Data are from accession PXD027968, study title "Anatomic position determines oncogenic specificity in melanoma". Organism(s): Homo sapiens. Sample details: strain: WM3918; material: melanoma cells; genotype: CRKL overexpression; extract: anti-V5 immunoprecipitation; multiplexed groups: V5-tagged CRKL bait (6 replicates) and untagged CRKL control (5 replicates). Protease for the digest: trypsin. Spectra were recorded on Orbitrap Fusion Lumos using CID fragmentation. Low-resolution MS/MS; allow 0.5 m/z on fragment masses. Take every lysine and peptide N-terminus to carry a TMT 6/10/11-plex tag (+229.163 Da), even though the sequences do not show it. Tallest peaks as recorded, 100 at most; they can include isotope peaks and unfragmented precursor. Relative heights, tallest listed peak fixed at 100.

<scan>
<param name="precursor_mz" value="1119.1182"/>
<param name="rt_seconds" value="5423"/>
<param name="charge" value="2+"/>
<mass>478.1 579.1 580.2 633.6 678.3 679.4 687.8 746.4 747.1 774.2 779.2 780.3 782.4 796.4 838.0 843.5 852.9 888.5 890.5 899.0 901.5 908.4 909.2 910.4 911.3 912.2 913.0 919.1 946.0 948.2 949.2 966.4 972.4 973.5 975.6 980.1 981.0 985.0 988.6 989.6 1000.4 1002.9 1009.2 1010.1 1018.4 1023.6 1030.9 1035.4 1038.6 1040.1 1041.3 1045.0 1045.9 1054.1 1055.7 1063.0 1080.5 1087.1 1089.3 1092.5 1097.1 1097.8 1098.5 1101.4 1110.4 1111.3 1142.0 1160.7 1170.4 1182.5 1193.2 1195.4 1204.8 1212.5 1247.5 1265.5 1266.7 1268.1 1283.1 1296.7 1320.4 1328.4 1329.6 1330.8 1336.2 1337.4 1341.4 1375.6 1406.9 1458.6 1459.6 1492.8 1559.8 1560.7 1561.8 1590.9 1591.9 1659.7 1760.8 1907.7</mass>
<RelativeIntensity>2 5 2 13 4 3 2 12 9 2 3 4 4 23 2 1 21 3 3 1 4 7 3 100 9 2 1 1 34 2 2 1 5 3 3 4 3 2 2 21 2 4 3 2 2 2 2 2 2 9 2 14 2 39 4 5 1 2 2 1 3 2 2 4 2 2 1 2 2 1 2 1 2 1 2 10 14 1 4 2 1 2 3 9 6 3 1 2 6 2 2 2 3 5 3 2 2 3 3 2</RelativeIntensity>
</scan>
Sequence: TFTVTEKPEVIDASEL (prob. 99%)
Formula: C95[13C]8H167N19[15N]2O33
Monoisotopic mass: 2236.2244 Da
Precursor mass error: -1.2 ppm
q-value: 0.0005
Measured neutral mass: 2236.222 Da
Specificity: one end was not made by the enzyme
Residues whose order the peaks leave open: T1-F2, P8-E9, S14-E15
Explained peaks:
478.1,b2+
579.1,b3+
580.2,b3+ M+1
678.3,b4+
746.4,y7+
779.2,b5+
780.3,y12++
796.4,b10++
852.9,b11++
890.5,b6-H2O+
908.4,b6+
909.2,b6+ M+1
910.4,b12++
946.0,b13++
972.4,y9+
973.5,y9+ M+1
1045.0,b15-NH3++ or b15-H2O++
1054.1,b15++
1265.5,b7+
1329.6,y10+
1559.8,y12+